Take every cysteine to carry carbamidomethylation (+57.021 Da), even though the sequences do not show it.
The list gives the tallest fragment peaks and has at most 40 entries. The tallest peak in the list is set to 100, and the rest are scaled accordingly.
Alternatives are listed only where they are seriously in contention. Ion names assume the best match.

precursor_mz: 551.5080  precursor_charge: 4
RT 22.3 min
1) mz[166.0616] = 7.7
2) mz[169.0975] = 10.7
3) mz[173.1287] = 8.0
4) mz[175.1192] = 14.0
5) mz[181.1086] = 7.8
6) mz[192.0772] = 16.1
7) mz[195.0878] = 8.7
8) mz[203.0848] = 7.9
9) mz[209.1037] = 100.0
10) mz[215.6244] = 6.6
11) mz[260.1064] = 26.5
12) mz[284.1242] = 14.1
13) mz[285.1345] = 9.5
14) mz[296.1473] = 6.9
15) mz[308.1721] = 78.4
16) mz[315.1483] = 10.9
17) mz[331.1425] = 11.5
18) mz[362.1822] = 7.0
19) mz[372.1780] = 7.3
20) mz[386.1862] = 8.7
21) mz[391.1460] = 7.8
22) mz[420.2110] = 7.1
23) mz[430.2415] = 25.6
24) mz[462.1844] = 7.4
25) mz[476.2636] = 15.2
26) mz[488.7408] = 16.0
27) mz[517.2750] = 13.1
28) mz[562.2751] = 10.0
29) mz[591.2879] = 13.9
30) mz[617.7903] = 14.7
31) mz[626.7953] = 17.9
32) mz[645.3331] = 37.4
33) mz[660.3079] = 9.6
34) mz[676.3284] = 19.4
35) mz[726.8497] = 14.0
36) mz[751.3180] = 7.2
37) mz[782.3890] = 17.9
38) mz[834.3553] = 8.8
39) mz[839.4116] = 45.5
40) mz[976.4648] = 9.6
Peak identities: 209.10 = b2, 308.17 = b3, 839.41 = y9, 645.33 = y7, 430.24 = y4, 676.33 = y13++, 626.80 = y12++, 782.39 = y8, 488.74 = y10++, 476.26 = b5, 617.79 = y12-H2O++, 284.12 = int PAD, 726.85 = y14++, 175.12 = y1, 591.29 = b6, 517.28 = y5, 169.10 = int PA, 562.28 = y11++, 976.46 = y10, 285.13 = int FH, 834.36 = b8-H2O, 195.09 = int HG, 181.11 = a2, 751.32 = b7, 420.21 = y9++, 296.15 = b6++, 215.62 = y4++
Top hit: AHVPADCTVEFHGHGASPASR (confidence 0.99)
Precursor mass error: +0.2 ppm
Matched intensity: 80%
Measured neutral mass: 2202.003 Da
Order not fixed by the main ion series: A1-H2, P4-A5, G15-A16, P18-S20

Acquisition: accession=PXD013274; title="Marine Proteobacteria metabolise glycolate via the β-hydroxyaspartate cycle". The sample was obtained from Paracoccus denitrificans PD1222. Sample details: strain: PD1222; material: cells; time: mid-exponential phase; extract: SDS lysate, tryptic peptides (SP3). Protein cleavage by trypsin. Data acquired on Q Exactive.